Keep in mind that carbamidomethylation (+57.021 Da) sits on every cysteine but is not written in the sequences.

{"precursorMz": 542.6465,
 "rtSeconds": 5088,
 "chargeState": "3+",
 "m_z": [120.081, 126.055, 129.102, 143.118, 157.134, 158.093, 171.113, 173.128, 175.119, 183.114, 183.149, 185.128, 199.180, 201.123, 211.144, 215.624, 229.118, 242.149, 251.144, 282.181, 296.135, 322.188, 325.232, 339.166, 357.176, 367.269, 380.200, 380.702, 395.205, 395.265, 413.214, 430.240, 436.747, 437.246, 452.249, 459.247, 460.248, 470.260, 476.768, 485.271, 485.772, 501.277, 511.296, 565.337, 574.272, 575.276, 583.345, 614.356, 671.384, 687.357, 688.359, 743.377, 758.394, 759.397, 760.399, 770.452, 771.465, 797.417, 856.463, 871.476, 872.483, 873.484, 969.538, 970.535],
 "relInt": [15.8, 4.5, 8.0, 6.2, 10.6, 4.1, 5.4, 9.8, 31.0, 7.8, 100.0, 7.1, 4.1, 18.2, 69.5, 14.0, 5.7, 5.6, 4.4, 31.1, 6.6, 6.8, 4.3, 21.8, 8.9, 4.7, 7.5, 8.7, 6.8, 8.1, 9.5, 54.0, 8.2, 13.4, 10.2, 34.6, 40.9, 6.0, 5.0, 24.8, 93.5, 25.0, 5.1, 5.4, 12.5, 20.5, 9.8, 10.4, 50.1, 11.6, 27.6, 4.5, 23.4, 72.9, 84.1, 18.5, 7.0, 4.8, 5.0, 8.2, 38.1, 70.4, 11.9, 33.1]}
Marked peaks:
y1	175.119
y4	430.240
y4 2+	215.624
y5	501.277
y5 2+	251.144
y6	614.356
y7	671.384
y8	770.452
b2	229.118
b3	357.176
b4	470.260
b5	583.345
y1-NH3	158.093
y4-NH3	413.214
b3-H2O	339.166
b4-H2O	452.249
b5-H2O	565.337
a2	201.123
int(GLA)	242.149
int(LAP)	282.181
Top hit: EVQLLSSVVGLAPGTR
Est. probability: 0.99
Chemical formula: C71H124N20O23
Bonds covered: 10 of 15
Protein: Uncharacterized protein (MXAN_0584, Q1DES1)
Residues: 290-305
Organism: Myxococcus xanthus
Precursor neutral mass: 1624.918 Da

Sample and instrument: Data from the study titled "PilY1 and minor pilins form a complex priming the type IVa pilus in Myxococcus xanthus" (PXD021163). The sample is from Myxococcus xanthus DK 1622. The sample: strain: DK1622 derivative. Digested with trypsin. Data acquired on Q Exactive.